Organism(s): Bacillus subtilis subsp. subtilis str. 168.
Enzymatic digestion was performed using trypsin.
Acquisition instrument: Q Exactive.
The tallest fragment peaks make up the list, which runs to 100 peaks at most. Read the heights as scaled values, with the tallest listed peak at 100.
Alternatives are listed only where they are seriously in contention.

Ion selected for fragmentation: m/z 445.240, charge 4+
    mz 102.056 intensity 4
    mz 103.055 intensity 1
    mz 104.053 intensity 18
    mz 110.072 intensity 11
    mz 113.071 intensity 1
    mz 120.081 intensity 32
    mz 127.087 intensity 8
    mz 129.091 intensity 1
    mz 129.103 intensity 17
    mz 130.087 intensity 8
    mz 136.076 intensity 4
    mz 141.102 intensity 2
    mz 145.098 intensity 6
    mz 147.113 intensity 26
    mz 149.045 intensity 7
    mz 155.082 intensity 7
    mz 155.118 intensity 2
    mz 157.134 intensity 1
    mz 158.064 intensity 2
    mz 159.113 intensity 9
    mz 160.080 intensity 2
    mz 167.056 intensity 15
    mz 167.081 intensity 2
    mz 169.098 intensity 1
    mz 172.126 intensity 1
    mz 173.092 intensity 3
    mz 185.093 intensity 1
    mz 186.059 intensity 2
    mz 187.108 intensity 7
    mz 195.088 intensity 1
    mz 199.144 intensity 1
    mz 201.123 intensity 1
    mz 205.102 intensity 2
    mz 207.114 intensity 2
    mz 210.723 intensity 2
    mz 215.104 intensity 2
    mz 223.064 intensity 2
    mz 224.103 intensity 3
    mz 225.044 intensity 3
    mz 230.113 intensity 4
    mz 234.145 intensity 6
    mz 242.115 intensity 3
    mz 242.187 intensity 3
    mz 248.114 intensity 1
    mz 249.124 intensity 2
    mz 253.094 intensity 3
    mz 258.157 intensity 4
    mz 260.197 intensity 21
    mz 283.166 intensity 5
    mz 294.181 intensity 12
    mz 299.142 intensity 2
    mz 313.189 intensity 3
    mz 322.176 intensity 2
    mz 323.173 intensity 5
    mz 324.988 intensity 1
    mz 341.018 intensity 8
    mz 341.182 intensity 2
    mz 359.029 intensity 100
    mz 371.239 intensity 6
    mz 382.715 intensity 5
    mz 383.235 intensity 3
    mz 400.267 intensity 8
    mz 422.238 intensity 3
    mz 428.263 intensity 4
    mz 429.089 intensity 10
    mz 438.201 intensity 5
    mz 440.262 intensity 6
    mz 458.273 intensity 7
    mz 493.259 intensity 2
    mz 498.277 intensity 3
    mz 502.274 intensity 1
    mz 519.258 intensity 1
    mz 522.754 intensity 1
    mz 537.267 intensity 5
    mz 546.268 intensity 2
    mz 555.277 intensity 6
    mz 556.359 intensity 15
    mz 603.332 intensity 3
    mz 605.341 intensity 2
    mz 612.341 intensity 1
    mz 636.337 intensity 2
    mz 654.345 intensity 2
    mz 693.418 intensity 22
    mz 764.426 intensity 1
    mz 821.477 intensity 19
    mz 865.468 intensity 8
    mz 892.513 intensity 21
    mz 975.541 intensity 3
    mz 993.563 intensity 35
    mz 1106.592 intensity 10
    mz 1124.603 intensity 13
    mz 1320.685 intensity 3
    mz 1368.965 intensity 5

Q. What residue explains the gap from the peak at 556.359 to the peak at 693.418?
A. The separation is 137.059, consistent with histidine (H) at residue mass 137.059.

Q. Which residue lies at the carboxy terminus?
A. Lysine, symbol K.

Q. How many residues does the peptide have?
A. Its length is 18 residues.

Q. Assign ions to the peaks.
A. 147.113 is y1 +K, 400.267 is y3 +PR, 556.359 is y5 +GV, 693.418 is y6 +H, 821.477 is y8 +GA, 892.513 is y9 +A, 993.563 is y10 +T, 1124.603 is y11 +M, 612.341 is y12²⁺ +V, 155.082 is b2 +GP, 242.115 is b3 +S, 341.182 is b4 +V, 555.277 is b6 +VD, 654.345 is b7 +V, 129.103 is y1-H2O, 130.087 is y1-NH3, 1106.592 is y11-H2O, 603.332 is y12-H2O²⁺, 1320.685 is y13-H2O, 224.103 is b3-H2O, 323.173 is b4-H2O, 422.238 is b5-H2O, 537.267 is b6-H2O, 636.337 is b7-H2O, 127.087 is a2, 313.189 is a4, 145.098 is int TA-CO, 159.113 is int SV-CO, 167.081 is int PS-H2O, 169.098 is int SV-H2O, 173.092 is int TA, 185.093 is int PS, 187.108 is int SV, 195.088 is int HG, 199.144 is int VV, 215.104 is int VD, 230.113 is int TAG, 104.053 is immonium M, 110.072 is immonium H

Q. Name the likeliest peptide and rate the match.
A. {"GPSVVDVMTAGAHGVPRK": 0.99}

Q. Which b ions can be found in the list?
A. b2, b3, b4, b6 and b7.

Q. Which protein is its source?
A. Aryl-phospho-beta-D-glucosidase BglA (bglA, P42973), residues 29 to 46.